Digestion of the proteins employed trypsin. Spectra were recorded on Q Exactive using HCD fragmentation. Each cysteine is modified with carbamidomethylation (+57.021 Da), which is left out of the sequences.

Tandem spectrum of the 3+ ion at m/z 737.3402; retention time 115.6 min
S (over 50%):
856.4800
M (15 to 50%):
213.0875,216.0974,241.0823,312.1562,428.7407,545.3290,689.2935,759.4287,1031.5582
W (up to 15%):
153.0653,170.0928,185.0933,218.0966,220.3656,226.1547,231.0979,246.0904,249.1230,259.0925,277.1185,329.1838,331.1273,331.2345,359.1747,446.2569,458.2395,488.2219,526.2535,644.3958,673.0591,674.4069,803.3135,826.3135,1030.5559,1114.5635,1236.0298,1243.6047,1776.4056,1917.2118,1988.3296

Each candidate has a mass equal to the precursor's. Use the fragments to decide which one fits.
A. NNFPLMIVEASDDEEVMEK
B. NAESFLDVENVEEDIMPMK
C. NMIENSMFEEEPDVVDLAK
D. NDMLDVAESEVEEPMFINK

The answer is C, NMIENSMFEEEPDVVDLAK. The number of matched b and y ions is 0 for A, 0 for B, 13 for C and 0 for D.

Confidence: high
Labelled peaks: y8 856.4800, y8(2+) 428.7407, int. PDV 312.1562, int. PD 213.0875, b6 689.2935, int. EE-18 241.0823, y7 759.4287, y5 545.3290, y3 331.2345, int. PDVVD 526.2535, b2 246.0904, y10 1114.5635, a2 218.0966, int. EE 259.0925, y6 644.3958, y4 446.2569, int. FE 277.1185, y11 1243.6047, b4 488.2219, b7-17 803.3135, int. EE-28 231.0979, b3 359.1747, int. FE-28 249.1230, int. ENS 331.1273, int. PD-28 185.0933